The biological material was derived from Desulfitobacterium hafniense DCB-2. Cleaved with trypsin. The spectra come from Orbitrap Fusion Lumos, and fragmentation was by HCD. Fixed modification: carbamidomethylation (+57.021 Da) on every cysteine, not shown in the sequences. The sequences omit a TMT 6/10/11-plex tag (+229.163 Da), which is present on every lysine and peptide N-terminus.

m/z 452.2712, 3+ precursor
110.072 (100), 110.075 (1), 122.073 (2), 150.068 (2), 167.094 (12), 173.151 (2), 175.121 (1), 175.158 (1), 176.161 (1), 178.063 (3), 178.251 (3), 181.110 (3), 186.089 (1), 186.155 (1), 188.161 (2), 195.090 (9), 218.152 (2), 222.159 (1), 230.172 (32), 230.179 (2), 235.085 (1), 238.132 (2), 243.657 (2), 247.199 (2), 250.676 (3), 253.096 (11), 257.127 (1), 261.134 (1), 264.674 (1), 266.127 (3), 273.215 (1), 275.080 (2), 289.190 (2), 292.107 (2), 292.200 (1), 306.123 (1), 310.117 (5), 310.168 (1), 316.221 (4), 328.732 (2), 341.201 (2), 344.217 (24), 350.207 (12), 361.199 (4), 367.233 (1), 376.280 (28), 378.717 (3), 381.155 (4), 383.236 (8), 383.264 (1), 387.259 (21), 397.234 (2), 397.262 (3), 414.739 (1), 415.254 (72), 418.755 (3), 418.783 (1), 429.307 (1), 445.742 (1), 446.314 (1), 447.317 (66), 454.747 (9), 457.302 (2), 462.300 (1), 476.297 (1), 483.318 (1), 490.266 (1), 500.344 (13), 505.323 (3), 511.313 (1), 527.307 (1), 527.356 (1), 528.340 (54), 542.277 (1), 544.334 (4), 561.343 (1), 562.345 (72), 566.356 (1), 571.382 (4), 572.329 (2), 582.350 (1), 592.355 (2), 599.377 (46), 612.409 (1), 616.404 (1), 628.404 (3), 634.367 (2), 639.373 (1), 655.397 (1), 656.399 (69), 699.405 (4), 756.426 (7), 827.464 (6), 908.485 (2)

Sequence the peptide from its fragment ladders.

At charge 3+, a precursor m/z of 452.2712 gives a neutral mass of 1353.792 Da.

y-ion series, C-terminus onward, starting at 19.018 (water plus a proton):
y1 376.280: +357.262 = K(+229.16)
y2 447.317: +71.037 = A
y3 562.345: +115.028 = D
y4 699.405: +137.060 = H
y5 756.426: +57.021 = G
y6 827.464: +71.038 = A
From the last y ion to the intact peptide (MH+): 527.34 = an open gap

The b series goes from the N-terminus, and its starting value is a proton (1.007):
b1 344.217: +343.210 = N with the terminal +229.16
b2 415.254: +71.037 = A
b3 528.340: +113.086 = L/I
b4 599.377: +71.037 = A
b5 656.399: +57.022 = G
b7 908.485: +252.086 = a gap that could be D + H
What is left from the last b ion to MH+ less water: 428.30 = a gap that could be A + K(+229.16)

The peptide matched here is NAIAGHDAK; its mass is calculated as 1353.777 Da. The masses do not tell L from I, so that choice is not read from the ladders.

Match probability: 99%
What each peak is:
| m/z | ion |
|---|---|
| 110.072 | imm. H |
| 167.094 | int. GH-28 |
| 195.090 | int. GH |
| 230.172 | tag ion |
| 253.096 | int. HD |
| 266.127 | int. AGH |
| 310.117 | int. GHD |
| 316.221 | a1 |
| 341.201 | y4-18(2+) |
| 344.217 | b1 |
| 350.207 | y4(2+) |
| 376.280 | y1 |
| 378.717 | y5(2+) |
| 381.155 | int. AGHD |
| 387.259 | a2 |
| 397.234 | b6(2+) |
| 415.254 | b2 |
| 429.307 | y2-18 |
| 445.742 | b7-18(2+) |
| 447.317 | y2 |
| 454.747 | b7(2+) |
| 490.266 | b8(2+) |
| 500.344 | a3 |
| 511.313 | b3-17 |
| 528.340 | b3 |
| 544.334 | y3-18 |
| 562.345 | y3 |
| 571.382 | a4 |
| 582.350 | b4-17 |
| 599.377 | b4 |
| 628.404 | a5 |
| 639.373 | b5-17 |
| 656.399 | b5 |
| 699.405 | y4 |
| 756.426 | y5 |
| 827.464 | y6 |
| 908.485 | b7 |